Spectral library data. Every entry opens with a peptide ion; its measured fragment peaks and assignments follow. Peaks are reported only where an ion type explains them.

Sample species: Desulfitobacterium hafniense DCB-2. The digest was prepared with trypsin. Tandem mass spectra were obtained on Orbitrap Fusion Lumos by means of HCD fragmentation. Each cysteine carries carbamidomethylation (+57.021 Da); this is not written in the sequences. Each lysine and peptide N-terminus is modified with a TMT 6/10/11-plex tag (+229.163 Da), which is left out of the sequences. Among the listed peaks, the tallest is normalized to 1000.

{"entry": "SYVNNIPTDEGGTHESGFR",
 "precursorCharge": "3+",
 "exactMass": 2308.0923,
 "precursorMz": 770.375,
 "peakList": {"110.0715": [160, "imm. H"],"120.0811": [48, "imm. F"],"136.0760": [33, "imm. Y"],"158.0928": [44, "y1-NH3+"],"171.1133": [79, "PT-CO internal"],"175.1194": [108, "y1+"],"199.1083": [41, "PT internal"],"217.0825": [34, "TD internal"],"229.0937": [42, "NN internal"],"230.1708": [212, "whole tag"],"239.1145": [57, "TH internal"],"245.0774": [30, "DE internal"],"267.1096": [84, "HE internal"],"289.2083": [53, "a1+"],"296.1251": [58, "PTD-H2O internal"],"314.1357": [89, "PTD internal"],"317.2033": [250, "b1+"],"366.6762": [41, "y6++"],"379.2104": [45, "y3+"],"449.2157": [31, "y4-NH3+"],"452.2725": [183, "a2+"],"462.2568": [50, "b2-H2O+"],"466.2424": [244, "y4+"],"474.2219": [30, "y9++"],"480.2676": [797, "b2+"],"551.3416": [158, "a3+"],"579.3364": [586, "b3+"],"595.2855": [136, "y5+"],"665.3842": [126, "a4+"],"693.3797": [1000, "b4+"],"715.3180": [30, "y6-NH3+"],"732.3447": [112, "y6+"],"779.4278": [349, "a5+"],"790.3973": [76, "b5-NH3+"],"807.4227": [918, "b5+"],"833.3925": [38, "y7+"],"890.4143": [50, "y8+"],"892.5119": [74, "a6+"],"920.5069": [82, "b6+"],"930.4146": [34, "y9-NH3+"],"947.4357": [250, "y9+"],"1058.4675": [64, "y10-H2O+"],"1059.4683": [69, "y10-H2O+ isotope"],"1076.4791": [224, "y10+"],"1174.4878": [36, "y11-NH3+"],"1191.5057": [122, "y11+"],"1292.5532": [118, "y12+"],"1371.5955": [73, "y13-H2O+"],"1372.5951": [90, "y13-H2O+ isotope"],"1389.6058": [352, "y13+"]}}
Posterior probability: 0.99

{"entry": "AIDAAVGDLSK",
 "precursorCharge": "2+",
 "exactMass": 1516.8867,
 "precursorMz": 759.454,
 "peakList": {"230.1709": [1000, "whole tag"],"258.1095": [32, "DAA internal"],"272.1246": [27, "VGD internal"],"273.2132": [117, "a1+"],"301.2085": [367, "b1+"],"376.2775": [275, "y1+"],"386.2979": [97, "a2+"],"414.2933": [132, "b2+"],"463.3096": [136, "y2+"],"529.3207": [583, "b3+"],"576.3936": [225, "y3+"],"600.3580": [211, "b4+"],"643.4001": [68, "a5+"],"671.3950": [286, "b5+"],"691.4214": [72, "y4+"],"748.4429": [189, "y5+"],"770.4630": [142, "b6+"],"827.4818": [35, "b7+"],"847.5106": [99, "y6+"],"918.5458": [68, "y7+"],"942.5120": [198, "b8+"],"989.5859": [194, "y8+"],"1055.5929": [40, "b9+"],"1104.6138": [102, "y9+"],"1142.6287": [48, "b10+"],"1217.6965": [63, "y10+"]}}
Posterior probability: 0.99

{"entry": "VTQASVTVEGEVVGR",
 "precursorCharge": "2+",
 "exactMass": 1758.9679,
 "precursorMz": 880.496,
 "peakList": {"112.0873": [39, "imm. R-NH3"],"158.0929": [56, "y1-NH3+"],"175.1194": [119, "y1+"],"215.1147": [56, "y2-NH3+"],"230.1709": [1000, "whole tag"],"232.1410": [44, "y2+"],"286.1406": [53, "VEG internal"],"301.2447": [214, "a1+"],"314.1833": [40, "y3-NH3+"],"329.2398": [190, "b1+"],"331.2100": [45, "y3+"],"530.3521": [52, "a3+"],"558.3470": [109, "b3+"],"616.3439": [161, "y6+"],"629.3846": [97, "b4+"],"698.4051": [43, "b5-H2O+"],"716.4166": [124, "b5+"],"815.4854": [49, "b6+"],"816.4858": [52, "b6+ isotope"],"844.4560": [40, "y8+"],"898.5226": [38, "b7-H2O+"],"916.5331": [76, "b7+"],"945.5024": [69, "y9+"],"1131.6039": [61, "y11+"],"1202.6440": [51, "y12+"],"1330.7064": [37, "b11+"],"1431.7485": [45, "y14+"]}}
Posterior probability: 0.98

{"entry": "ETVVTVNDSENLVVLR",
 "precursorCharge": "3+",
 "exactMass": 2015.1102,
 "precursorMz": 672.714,
 "peakList": {"173.1292": [173, "TV-CO internal"],"175.1196": [315, "y1+"],"183.1135": [76, "TV-H2O internal"],"201.1241": [94, "TV internal"],"213.1606": [65, "LV internal"],"230.0780": [87, "ND internal"],"230.1711": [255, "whole tag"],"271.1776": [94, "y2-NH3+"],"288.2043": [154, "y2+"],"327.2040": [62, "NLV internal"],"331.1262": [58, "SEN internal"],"359.2146": [142, "b1+"],"387.2730": [246, "y3+"],"460.2628": [462, "b2+"],"486.3419": [292, "y4+"],"531.3367": [210, "a3+"],"541.3206": [73, "b3-H2O+"],"559.3313": [1000, "b3+"],"599.4258": [160, "y5+"],"630.4044": [65, "a4+"],"658.4000": [807, "b4+"],"713.4694": [302, "y6+"],"741.4373": [631, "b5-H2O+"],"759.4478": [572, "b5+"],"840.5060": [84, "b6-H2O+"],"842.5120": [187, "y7+"],"858.5163": [94, "b6+"],"929.5436": [374, "y8+"],"1044.5709": [221, "y9+"],"1141.5907": [144, "y10-NH3+"],"1158.6134": [371, "y10+"]}}
Posterior probability: 0.99

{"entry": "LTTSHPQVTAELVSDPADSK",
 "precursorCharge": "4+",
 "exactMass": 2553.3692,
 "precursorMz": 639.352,
 "peakList": {"110.0720": [70, "imm. H"],"141.1032": [197, "PA-CO internal"],"169.0983": [149, "PA internal"],"185.0933": [51, "DP-CO internal"],"198.1251": [41, "PQ-CO internal"],"213.0885": [37, "DP internal"],"226.1202": [258, "PQ internal"],"230.1719": [200, "whole tag"],"284.1262": [188, "DPA internal"],"302.1370": [38, "TAE internal"],"325.1895": [127, "y4++"],"343.2572": [51, "b1+"],"364.7138": [35, "y5-H2O++"],"373.7191": [312, "y5++"],"376.2218": [30, "b5-H2O++"],"376.2789": [190, "y1+"],"385.2272": [149, "b5++"],"426.2380": [47, "PQVT internal"],"433.7541": [35, "b6++"],"444.3058": [41, "b2+"],"463.3118": [671, "y2+"],"497.2770": [52, "PQVTA internal"],"497.7838": [611, "b7++"],"545.3546": [66, "b3+"],"547.3184": [396, "b8++"],"560.3292": [52, "y3-H2O+"],"578.3398": [687, "y3+"],"588.8373": [351, "b9-H2O++"],"597.8428": [220, "b9++"],"604.3922": [33, "a4+"],"614.3768": [71, "b4-H2O+"],"624.3563": [243, "b10-H2O++"],"626.3193": [91, "PQVTAE internal"],"631.3674": [45, "y4-H2O+"],"632.3871": [275, "b4+"],"633.3614": [271, "b10++"],"649.3775": [477, "y4+"],"688.8777": [43, "b11-H2O++"],"697.8832": [1000, "b11++"],"728.4203": [33, "y5-H2O+"],"741.4518": [203, "a5+"],"745.4229": [30, "b12-H2O++"],"746.4308": [440, "y5+"],"751.4365": [99, "b5-H2O+"],"754.4260": [206, "b12++"],"769.4470": [582, "b5+"],"861.4590": [31, "y6+"],"948.4915": [52, "y7+"],"994.5602": [28, "b7+"]}}
Posterior probability: 0.99

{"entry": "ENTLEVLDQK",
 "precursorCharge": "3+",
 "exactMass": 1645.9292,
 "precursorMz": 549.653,
 "peakList": {"102.0557": [77, "imm. E"],"185.1663": [82, "VL-CO internal"],"201.1249": [97, "EV-CO internal"],"213.1614": [33, "VL internal"],"229.1201": [81, "EV internal"],"230.1720": [334, "whole tag"],"243.1358": [32, "LE internal"],"244.0947": [27, "DQ internal"],"244.1596": [67, "y2-NH3++"],"252.6730": [17, "y2++"],"301.6736": [22, "y3-NH3++"],"328.1895": [20, "VLD internal"],"331.2208": [37, "a1+"],"359.2161": [126, "b1+"],"376.2793": [642, "y1+"],"445.2650": [27, "a2+"],"473.2603": [219, "b2+"],"486.3286": [55, "y2-H2O+"],"487.3125": [303, "y2-NH3+"],"504.3391": [743, "y2+"],"546.3138": [192, "a3+"],"556.2983": [144, "b3-H2O+"],"574.3088": [890, "b3+"],"601.3567": [49, "y3-H2O+"],"602.3413": [44, "y3-NH3+"],"619.3671": [722, "y3+"],"659.3989": [105, "a4+"],"669.3831": [39, "b4-H2O+"],"687.3940": [422, "b4+"],"714.4417": [23, "y4-H2O+"],"732.4521": [202, "y4+"],"788.4423": [144, "a5+"],"799.4139": [17, "b5-NH3+"],"816.4373": [1000, "b5+"],"831.5215": [42, "y5+"],"887.5114": [34, "a6+"],"915.5066": [178, "b6+"],"960.5651": [21, "y6+"]}}
Posterior probability: 0.99